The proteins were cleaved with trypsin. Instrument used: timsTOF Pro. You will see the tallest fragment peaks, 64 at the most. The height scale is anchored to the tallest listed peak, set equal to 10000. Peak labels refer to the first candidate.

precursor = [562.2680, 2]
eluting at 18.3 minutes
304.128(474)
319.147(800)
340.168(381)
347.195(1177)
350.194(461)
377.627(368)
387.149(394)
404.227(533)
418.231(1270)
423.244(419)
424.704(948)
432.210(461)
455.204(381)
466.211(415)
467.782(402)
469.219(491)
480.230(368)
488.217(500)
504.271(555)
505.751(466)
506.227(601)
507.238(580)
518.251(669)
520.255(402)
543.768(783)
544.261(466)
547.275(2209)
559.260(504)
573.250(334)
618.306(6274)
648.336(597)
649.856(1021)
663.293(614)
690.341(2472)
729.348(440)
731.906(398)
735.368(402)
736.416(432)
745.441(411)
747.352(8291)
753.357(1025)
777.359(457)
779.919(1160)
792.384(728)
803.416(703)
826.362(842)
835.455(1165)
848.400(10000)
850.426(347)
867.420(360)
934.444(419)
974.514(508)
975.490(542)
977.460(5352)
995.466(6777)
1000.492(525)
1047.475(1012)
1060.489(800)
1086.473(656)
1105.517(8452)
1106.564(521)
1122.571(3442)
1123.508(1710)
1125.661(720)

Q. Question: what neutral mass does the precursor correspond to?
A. With 1.00728 as the proton mass, (m/z − 1.00728) × 2 = 1122.521 Da.

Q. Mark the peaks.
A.
347.195 y3
418.231 y4
424.704 y8²⁺
488.217 b5-H2O
506.227 b5
547.275 y5
559.260 b6-H2O
618.306 y6
729.348 y7-H2O
747.352 y7
848.400 y8
977.460 y9-H2O
995.466 y9

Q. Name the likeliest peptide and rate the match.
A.
1. GAFTEAEAEAK | very high, 99%

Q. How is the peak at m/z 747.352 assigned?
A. The m/z 747.352 peak is y7, meaning the last 7 residues (EAEAEAK), charge 1+.

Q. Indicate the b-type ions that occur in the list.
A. b5.